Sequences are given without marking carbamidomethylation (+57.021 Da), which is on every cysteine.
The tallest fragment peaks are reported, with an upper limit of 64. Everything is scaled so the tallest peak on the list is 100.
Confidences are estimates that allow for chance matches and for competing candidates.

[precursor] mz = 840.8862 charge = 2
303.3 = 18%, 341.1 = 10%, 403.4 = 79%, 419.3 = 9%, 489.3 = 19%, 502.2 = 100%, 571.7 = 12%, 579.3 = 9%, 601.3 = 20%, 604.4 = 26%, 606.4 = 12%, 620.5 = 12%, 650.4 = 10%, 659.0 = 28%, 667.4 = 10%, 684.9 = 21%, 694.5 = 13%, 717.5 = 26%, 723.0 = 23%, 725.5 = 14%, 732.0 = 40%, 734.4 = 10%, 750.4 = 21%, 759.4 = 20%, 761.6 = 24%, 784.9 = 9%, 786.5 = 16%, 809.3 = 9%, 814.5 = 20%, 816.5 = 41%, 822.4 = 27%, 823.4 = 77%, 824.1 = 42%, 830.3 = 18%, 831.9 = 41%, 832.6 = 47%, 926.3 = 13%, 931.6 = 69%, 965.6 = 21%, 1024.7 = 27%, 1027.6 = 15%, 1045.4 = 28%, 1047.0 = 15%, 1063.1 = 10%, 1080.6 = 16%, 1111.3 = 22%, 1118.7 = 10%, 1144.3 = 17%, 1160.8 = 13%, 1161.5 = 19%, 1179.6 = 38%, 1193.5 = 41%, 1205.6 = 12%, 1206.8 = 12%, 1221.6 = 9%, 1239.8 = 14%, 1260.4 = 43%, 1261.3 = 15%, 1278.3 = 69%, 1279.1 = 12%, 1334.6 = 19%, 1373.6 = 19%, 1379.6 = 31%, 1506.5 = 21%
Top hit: AFQQ(+0.98)CNN(+0.98)GGTVVLDR [0.65]; alternatively AFQ(+0.98)QCNN(+0.98)GGTVVLDR [0.25]; alternatively AFQQCN(+0.98)N(+0.98)GGTVVLDR [0.10]
Neutral mass: 1679.758 Da
What each peak is, assuming the first:
y(4): 502.2
y(3): 403.4
b(12): 1278.3
y(9): 931.6
y(8): 816.5
precursor-H2O 2+: 831.9
y(13) 2+: 732.0
b(11): 1179.6
y(10): 1045.4
b(6): 750.4
b(14): 1506.5
y(7): 759.4
y(5): 601.3
b(13)-H2O: 1373.6
y(12): 1334.6
b(11)-H2O: 1161.5
b(10): 1080.6
y(11): 1205.6

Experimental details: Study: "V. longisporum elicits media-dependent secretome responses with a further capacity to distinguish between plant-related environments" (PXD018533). Source species: Verticillium longisporum. Conditions of this sample: strain: Vl43; material: culture supernatant (exoproteome); medium: simulated xylem medium; time: 4 days in test medium after 4 days pre-culture. Digest: trypsin. Acquisition: CID on LTQ Orbitrap Velos. MS2 resolution: low (0.5 m/z tolerance).